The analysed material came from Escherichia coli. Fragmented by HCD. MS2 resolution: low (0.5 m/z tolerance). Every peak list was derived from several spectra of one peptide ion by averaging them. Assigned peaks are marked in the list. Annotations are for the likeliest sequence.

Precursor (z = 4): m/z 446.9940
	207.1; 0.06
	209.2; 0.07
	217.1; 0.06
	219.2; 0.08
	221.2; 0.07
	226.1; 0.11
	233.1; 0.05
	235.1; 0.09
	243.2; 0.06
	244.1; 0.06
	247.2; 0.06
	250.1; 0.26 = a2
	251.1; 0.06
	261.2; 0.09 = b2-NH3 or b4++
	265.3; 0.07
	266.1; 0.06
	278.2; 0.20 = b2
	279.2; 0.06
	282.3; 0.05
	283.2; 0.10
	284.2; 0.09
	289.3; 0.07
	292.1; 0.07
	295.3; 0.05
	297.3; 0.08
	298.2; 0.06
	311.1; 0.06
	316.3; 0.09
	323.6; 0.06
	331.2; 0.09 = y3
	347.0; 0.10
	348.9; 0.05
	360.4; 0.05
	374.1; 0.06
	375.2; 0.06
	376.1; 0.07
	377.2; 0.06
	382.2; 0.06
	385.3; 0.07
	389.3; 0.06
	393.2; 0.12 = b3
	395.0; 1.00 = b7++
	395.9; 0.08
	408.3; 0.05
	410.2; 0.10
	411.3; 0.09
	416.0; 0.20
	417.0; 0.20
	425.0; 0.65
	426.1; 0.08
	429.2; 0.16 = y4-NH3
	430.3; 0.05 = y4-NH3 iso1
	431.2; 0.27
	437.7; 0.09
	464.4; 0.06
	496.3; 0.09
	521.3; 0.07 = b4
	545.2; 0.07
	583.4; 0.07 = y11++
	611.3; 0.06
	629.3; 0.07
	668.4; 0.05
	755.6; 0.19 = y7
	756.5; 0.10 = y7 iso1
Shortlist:
* NYDQVPANKPIVDAIK (confident)
Elemental formula: C80H129N21O25
Intensity explained: 34%
Order not fixed by the main ion series: N1-Y2, P6-A7, N8-K9, P10-D13, A14-K16